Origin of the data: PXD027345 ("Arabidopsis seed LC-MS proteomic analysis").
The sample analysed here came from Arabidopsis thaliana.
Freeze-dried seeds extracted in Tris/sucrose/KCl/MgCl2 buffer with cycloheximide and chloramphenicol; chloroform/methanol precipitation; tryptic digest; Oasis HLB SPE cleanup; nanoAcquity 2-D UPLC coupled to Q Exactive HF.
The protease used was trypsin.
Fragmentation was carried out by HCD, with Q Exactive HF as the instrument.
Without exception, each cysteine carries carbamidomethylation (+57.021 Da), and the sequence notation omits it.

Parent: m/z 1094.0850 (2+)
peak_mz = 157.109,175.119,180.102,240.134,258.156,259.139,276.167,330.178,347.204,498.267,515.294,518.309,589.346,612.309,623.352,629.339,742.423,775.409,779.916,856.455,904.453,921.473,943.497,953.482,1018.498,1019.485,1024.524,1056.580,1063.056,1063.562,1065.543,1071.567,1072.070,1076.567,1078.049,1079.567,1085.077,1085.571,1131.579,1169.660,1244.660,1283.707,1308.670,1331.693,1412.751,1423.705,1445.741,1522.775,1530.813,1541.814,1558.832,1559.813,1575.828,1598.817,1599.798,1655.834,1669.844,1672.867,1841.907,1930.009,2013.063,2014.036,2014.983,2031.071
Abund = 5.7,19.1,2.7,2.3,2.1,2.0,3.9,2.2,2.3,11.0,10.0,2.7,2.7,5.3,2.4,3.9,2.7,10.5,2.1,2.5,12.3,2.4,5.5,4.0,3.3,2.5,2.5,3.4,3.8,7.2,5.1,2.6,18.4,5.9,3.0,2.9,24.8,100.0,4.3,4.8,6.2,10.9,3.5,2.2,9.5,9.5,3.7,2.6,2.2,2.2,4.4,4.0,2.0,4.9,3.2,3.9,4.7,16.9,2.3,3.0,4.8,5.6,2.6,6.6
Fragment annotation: 157.11 y1-H2O | 175.12 y1 | 240.13 internal PAA | 258.16 b2 | 259.14 y2-NH3 | 276.17 y2 | 330.18 y3-NH3 | 347.20 y3 | 498.27 y5-NH3 | 515.29 y5 | 518.31 b4 | 589.35 b5 | 612.31 y6-NH3 | 629.34 y6 | 742.42 y7 | 775.41 b7 | 779.92 b14++ | 904.45 b8 | 943.50 y9 | 1018.50 b9 | 1056.58 y10 | 1085.08 prec-H2O++ | 1085.57 prec-NH3++ | 1131.58 b10 | 1169.66 y11 | 1244.66 b11 | 1283.71 y12 | 1331.69 b12 | 1412.75 y13 | 1445.74 b13 | 1558.83 b14 | 1598.82 y15 | 1655.83 b15-NH3 | 1669.84 y16 | 1672.87 b15 | 1930.01 y18 | 2014.04 y19-NH3
First choice: RTFLAGEENLLSNLNPAATR, probability 0.99
Mods: none
Bonds covered: 15 of 19
Order taken from the database: R1-T2, F3-L4, G6-E7, P16-A17